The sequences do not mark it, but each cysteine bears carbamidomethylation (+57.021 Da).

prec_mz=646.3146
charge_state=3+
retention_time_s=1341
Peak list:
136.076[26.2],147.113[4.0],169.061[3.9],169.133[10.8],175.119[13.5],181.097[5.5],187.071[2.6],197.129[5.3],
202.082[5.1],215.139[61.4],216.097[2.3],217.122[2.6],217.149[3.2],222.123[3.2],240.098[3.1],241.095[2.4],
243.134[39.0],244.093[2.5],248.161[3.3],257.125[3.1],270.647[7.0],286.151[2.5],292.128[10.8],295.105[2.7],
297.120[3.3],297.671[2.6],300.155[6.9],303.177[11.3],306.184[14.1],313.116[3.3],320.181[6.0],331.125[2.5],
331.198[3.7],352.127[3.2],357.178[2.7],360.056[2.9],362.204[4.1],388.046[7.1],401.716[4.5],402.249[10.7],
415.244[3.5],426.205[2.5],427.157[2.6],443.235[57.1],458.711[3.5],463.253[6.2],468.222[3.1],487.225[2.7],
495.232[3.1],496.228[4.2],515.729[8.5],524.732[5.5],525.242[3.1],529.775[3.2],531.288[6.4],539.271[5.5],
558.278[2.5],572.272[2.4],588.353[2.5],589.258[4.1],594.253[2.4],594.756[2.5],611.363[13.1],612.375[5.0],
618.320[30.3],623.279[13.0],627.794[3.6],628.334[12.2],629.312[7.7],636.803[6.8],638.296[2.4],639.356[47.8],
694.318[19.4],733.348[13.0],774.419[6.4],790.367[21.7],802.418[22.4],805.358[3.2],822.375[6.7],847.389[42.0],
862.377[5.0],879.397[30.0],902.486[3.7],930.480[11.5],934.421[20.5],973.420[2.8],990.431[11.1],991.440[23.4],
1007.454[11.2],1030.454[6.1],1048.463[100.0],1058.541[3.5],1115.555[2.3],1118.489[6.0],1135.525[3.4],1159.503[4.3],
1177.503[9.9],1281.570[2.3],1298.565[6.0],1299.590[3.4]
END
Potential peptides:
#1 RASQPVYQQGQACTNTK (near certain)
Mods: only the fixed ones
Formula: C79H129N27O28S
Theoretical neutral mass: 1935.9221 Da
Mass error: -0.1 ppm
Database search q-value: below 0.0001
Ions assigned:
- imm Y, 136.08
- y1, 147.11
- b4(2+), 222.12
- y2, 248.16
- internal GQA, 257.13
- b5(2+), 270.65
- b6(2+), 320.18
- y3, 362.20
- b7(2+), 401.72
- a4, 415.24
- b4-17, 426.21
- b4, 443.24
- y4, 463.25
- y9-18(2+), 495.23
- b9(2+), 529.78
- b10(2+), 558.28
- a6, 611.36
- y5, 623.28
- b6, 639.36
- y6, 694.32
- b7, 802.42
- y7-17, 805.36
- y7, 822.38
- y8-17, 862.38
- y8, 879.40
- a8, 902.49
- b8, 930.48
- y9-17, 990.43
- y9, 1007.45
- b9, 1058.54
- b10, 1115.56
- y10-17, 1118.49
- y10, 1135.53
- y11-17, 1281.57
- y11, 1298.57

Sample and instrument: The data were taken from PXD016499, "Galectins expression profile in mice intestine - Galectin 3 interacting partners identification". The biological material was derived from Mus musculus. The digest was prepared with trypsin. Fragmented by HCD.